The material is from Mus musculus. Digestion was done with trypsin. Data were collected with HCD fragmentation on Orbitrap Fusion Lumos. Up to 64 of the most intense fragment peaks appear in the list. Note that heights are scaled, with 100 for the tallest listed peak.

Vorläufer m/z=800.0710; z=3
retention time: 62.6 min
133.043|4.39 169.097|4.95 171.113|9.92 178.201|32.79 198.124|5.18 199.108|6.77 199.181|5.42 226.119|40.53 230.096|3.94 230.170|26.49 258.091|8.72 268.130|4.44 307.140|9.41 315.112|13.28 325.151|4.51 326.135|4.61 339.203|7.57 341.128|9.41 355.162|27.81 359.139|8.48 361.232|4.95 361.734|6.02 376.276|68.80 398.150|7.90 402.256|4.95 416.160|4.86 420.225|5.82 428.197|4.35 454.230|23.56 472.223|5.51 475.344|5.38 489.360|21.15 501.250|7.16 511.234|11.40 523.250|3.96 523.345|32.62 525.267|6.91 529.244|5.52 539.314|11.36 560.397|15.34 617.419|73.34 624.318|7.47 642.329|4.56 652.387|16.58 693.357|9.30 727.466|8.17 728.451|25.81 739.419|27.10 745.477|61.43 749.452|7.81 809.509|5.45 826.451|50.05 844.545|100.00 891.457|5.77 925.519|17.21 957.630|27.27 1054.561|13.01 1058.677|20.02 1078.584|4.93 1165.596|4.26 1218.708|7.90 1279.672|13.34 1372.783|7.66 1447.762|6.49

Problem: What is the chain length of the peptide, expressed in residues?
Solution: It has 20 residues.

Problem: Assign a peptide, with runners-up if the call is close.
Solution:
1. [Acetyl]-ADPTPQLDAPAPQEVSSEFK[TMT6plex] (secure)

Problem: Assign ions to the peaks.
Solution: {"intact tag": 230.170, "b3": 326.135, "internal-PQL": 339.203, "internal-PQE": 355.162, "y1": 376.276, "internal-PQLD": 454.230, "internal-PAPQE": 523.250, "y2": 523.345, "internal-PQLDA": 525.267, "y3": 652.387, "y4": 739.419, "y5": 826.451, "y6": 925.519, "y7": 1054.561, "y8-NH3": 1165.596, "y9": 1279.672, "y11": 1447.762}

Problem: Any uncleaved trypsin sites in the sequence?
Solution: There are none.